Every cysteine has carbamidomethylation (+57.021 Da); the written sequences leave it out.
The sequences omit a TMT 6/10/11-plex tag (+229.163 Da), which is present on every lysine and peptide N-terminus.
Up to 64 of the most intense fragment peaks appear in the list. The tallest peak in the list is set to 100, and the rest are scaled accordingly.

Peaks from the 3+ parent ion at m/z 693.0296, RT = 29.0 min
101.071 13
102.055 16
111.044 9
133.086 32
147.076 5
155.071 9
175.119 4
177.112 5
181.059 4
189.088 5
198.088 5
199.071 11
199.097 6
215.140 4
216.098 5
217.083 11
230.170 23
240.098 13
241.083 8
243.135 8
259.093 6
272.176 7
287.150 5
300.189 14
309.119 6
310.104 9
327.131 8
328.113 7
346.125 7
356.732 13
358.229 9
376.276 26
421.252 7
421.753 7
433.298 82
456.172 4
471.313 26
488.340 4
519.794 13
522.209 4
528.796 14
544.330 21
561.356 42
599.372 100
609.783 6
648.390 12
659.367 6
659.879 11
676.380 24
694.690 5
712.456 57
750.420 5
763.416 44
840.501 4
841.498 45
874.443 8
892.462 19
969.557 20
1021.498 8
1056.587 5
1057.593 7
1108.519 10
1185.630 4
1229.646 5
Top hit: GALQIEQSEESDQGK
Conf.: 99%
Modifications: only the fixed ones
Chemical formula: C81[13C]8H147N21[15N]2O33
Calculated mass: 2076.0741 Da
Precursor error: -3.4 ppm
Cleavages seen: 13 of 14
Protein match: Receptor-type tyrosine-protein phosphatase delta (Ptprd, Q64487)
Protein positions: 190-204
Measured neutral mass: 2076.067 Da
Order not fixed by the main ion series: G1-A2
Marked peaks: 376.276 -> y1 +K | 433.298 -> y2 +G | 561.356 -> y3 +Q | 676.380 -> y4 +D | 763.416 -> y5 +S | 892.462 -> y6 +E | 1021.498 -> y7 +E | 358.229 -> b2 +GA | 471.313 -> b3 +L | 599.372 -> b4 +Q | 712.456 -> b5 +I | 841.498 -> b6 +E | 969.557 -> b7 +Q | 1056.587 -> b8 +S | 1185.630 -> b9 +E | 544.330 -> y3-NH3 | 874.443 -> y6-H2O | 189.088 -> internal SE-CO | 198.088 -> internal QS-H2O | 199.071 -> internal SE-H2O | 215.140 -> internal IE-CO | 216.098 -> internal QS | 217.083 -> internal SE | 241.083 -> internal EE-H2O | 243.135 -> internal IE | 259.093 -> internal EE | 328.113 -> internal SEE-H2O | 346.125 -> internal SEE | 101.071 -> imm(Q) | 102.055 -> imm(E) | 230.170 -> intact tag | 1057.593 -> b8 isotope

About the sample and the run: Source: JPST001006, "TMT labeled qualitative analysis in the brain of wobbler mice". Biological source: Mus musculus. Experimental condition: material: brain; tmt mix: wobbler and wild type; fraction: 5. Protease used: trypsin. Note that the instrument was Q Exactive.